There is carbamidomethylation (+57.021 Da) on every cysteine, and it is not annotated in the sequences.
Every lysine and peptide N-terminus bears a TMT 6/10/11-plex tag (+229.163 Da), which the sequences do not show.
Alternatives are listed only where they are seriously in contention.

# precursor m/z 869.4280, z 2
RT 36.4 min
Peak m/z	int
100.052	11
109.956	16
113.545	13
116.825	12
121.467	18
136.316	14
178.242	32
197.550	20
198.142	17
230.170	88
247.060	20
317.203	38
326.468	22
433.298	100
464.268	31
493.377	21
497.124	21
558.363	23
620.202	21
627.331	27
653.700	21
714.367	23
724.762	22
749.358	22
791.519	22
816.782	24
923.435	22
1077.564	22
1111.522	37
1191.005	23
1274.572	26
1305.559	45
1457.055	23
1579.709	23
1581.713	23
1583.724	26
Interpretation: SFYSTCQSDGK
Conf.: very strong
Mods: only the fixed ones
Monoisotopic mass: 1736.8445 Da
Precursor error: -1.8 ppm
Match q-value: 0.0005
Source protein: Complement C1s (C1S, A0ABI7YR20)
Position in protein: 342-352
Peaks accounted for: [(433.30, "y2+"), (923.44, "y6+"), (1111.52, "y8+"), (1274.57, "y9+"), (317.20, "b1+"), (464.27, "b2+"), (627.33, "b3+"), (714.37, "b4+"), (1305.56, "b9+"), (230.17, "cleaved tag")]

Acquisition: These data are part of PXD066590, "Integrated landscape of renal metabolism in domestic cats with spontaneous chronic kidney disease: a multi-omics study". Sample species: Felis catus. Sample details: material: kidney medulla. Digest: trypsin. Instrument | Orbitrap Fusion Lumos.